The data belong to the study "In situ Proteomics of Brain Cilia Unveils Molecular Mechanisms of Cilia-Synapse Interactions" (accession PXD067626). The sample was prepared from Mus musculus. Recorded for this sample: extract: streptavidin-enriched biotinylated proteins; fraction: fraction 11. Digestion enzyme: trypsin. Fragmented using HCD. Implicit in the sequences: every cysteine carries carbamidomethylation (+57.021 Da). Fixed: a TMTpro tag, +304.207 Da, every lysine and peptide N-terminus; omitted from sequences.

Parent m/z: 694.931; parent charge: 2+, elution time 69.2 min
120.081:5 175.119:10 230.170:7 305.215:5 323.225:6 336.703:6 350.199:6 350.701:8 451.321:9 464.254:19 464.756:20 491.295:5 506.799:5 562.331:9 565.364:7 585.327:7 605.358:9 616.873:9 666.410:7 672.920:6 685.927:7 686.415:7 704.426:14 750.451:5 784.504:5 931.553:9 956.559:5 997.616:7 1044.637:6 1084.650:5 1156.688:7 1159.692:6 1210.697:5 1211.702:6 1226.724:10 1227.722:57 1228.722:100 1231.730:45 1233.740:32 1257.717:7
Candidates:
  SNVVINLIGR 0.85
PTMs: only the fixed ones | Elemental formula: C55[13C]7H110N16[15N]2O17 | Share of listed intensity explained: 16% | Backbone bonds with an ion: 6 of 9 | Protein: NADH dehydrogenase [ubiquinone] 1 alpha subcomplex subunit 9, mitochondrial (Ndufa9, Q9DC69) | Protein positions: 123-132 | Termini: one end was not made by the enzyme | Residues whose order the peaks leave open: N2-V3, I5-N6, I8-G9
Explained peaks:
120.081 5 unknown
175.119 10 y1
230.170 7 unknown
305.215 5 intact tag
323.225 6 unknown
336.703 6 unknown
350.199 6 unknown
350.701 8 unknown
451.321 9 unknown
464.254 19 unknown
464.756 20 unknown
491.295 5 unknown
506.799 5 unknown
562.331 9 unknown
565.364 7 unknown
585.327 7 unknown
605.358 9 b3
616.873 9 unknown
666.410 7 unknown
672.920 6 unknown
685.927 7 parent-H2O++
686.415 7 parent-NH3++
704.426 14 b4
750.451 5 unknown
784.504 5 y7
931.553 9 b6
956.559 5 unknown
997.616 7 y9
1044.637 6 b7
1084.650 5 unknown
1156.688 7 unknown
1159.692 6 unknown
1210.697 5 unknown
1211.702 6 unknown
1226.724 10 unknown
1227.722 57 unknown
1228.722 100 unknown
1231.730 45 unknown
1233.740 32 unknown
1257.717 7 unknown